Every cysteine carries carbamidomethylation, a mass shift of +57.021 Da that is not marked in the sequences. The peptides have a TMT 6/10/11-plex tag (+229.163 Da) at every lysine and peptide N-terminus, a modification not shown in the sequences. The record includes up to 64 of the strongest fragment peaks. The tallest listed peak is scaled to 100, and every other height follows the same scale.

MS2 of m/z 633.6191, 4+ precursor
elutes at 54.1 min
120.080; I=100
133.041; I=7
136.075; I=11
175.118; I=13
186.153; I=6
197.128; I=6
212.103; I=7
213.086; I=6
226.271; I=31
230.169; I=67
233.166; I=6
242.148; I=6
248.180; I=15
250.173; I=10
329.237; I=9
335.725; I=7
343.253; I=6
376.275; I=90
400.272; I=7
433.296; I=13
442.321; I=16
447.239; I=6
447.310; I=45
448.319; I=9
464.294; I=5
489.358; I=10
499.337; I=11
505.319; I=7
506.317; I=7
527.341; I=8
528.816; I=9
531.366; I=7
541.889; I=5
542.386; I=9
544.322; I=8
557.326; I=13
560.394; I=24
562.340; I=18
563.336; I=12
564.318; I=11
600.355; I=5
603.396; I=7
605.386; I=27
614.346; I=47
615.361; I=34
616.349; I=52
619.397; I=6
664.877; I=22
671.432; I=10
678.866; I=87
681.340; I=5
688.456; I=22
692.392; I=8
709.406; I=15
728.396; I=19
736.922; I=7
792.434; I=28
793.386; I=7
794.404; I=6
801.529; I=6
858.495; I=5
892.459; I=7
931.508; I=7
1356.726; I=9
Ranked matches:
  RVEILSEGNEVQFIQLAK 0.99
Elemental formula: C108[13C]8H193N27[15N]2O33
Calculated mass: 2530.4525 Da
Mass error: -2.0 ppm
Cleavages seen: 12 of 17
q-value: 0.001
From protein: Rac GTPase-activating protein 1 (RACGAP1, Q9H0H5)
Protein's organism: Homo sapiens
Precursor neutral mass: 2530.447 Da
Residues the ladder does not order: R1-S6
Labelled peaks:
120.080; I=100 immonium F
133.041; I=7 none
136.075; I=11 none
175.118; I=13 none
186.153; I=6 none
197.128; I=6 none
212.103; I=7 none
213.086; I=6 none
226.271; I=31 none
230.169; I=67 whole tag
233.166; I=6 none
242.148; I=6 internal-IQ
248.180; I=15 none
250.173; I=10 none
329.237; I=9 none
335.725; I=7 none
343.253; I=6 none
376.275; I=90 y1
400.272; I=7 none
433.296; I=13 none
442.321; I=16 none
447.239; I=6 none
447.310; I=45 y2
448.319; I=9 none
464.294; I=5 b6^2+
489.358; I=10 none
499.337; I=11 none
505.319; I=7 none
506.317; I=7 none
527.341; I=8 none
528.816; I=9 b7^2+
531.366; I=7 none
541.889; I=5 none
542.386; I=9 y3-H2O
544.322; I=8 none
557.326; I=13 b8^2+
560.394; I=24 y3
562.340; I=18 none
563.336; I=12 none
564.318; I=11 none
600.355; I=5 none
603.396; I=7 none
605.386; I=27 none
614.346; I=47 b9^2+
615.361; I=34 none
616.349; I=52 none
619.397; I=6 none
664.877; I=22 none
671.432; I=10 y4-NH3
678.866; I=87 b10^2+
681.340; I=5 none
688.456; I=22 y4
692.392; I=8 none
709.406; I=15 none
728.396; I=19 b11^2+
736.922; I=7 none
792.434; I=28 b12^2+
793.386; I=7 none
794.404; I=6 none
801.529; I=6 y5
858.495; I=5 none
892.459; I=7 none
931.508; I=7 none
1356.726; I=9 b10

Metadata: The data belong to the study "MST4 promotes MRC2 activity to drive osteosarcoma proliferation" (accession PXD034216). Sample: Homo sapiens. The sample: strain: SaOS-2; material: osteosarcoma cells; tmt mix: MST4 overexpression and empty vector control, three replicates each. Enzyme: trypsin. The measurements used Orbitrap Fusion as the mass spectrometer and HCD for fragmentation.